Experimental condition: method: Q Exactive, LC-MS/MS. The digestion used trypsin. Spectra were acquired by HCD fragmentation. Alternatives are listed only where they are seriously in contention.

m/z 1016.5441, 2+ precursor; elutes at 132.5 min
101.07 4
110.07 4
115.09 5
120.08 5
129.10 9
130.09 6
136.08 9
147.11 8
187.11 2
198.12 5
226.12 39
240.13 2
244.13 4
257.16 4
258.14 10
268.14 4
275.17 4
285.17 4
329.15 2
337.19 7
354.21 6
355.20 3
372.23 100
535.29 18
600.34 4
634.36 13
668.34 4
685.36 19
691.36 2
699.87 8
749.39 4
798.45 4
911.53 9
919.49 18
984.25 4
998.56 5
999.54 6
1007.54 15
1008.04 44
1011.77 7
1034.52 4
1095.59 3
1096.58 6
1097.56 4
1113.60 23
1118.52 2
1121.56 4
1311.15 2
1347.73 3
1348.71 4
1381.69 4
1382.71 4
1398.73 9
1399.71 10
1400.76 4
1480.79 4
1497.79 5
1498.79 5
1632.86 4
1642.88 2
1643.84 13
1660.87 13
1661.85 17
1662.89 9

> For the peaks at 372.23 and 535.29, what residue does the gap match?
The distance between the peaks is 163.06, which fits the residue mass of tyrosine (Y), 163.06.

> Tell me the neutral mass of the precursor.
Neutral mass = 2 × (m/z − 1.00728) = 2031.074 Da.

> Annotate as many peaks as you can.
147.11 y1
275.17 y2
372.23 y3
535.29 y4
634.36 y5
749.39 y6
919.49 y8
1034.52 y9
1121.56 y10
1347.73 y12
285.17 b2
685.36 b6
798.45 b7
911.53 b8
998.56 b9
1113.60 b10
1398.73 b13
699.87 b13^2
1497.79 b14
1660.87 b15
129.10 y1-H2O
130.09 y1-NH3
257.16 y2-H2O
258.14 y2-NH3
354.21 y3-H2O
355.20 y3-NH3
268.14 b2-NH3
668.34 b6-NH3
1095.59 b10-H2O
1381.69 b13-NH3
691.36 b13-NH3^2
1643.84 b15-NH3
101.07 a1
1632.86 a15
1007.54 precursor-H2O^2
1008.04 precursor-NH3^2
198.12 PQ-CO internal
226.12 PQ internal
136.08 immonium Y
1498.79 b14 iso1

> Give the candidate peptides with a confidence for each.
QRITADLLSN(deam)GIDVYPQK
Reliability: 0.99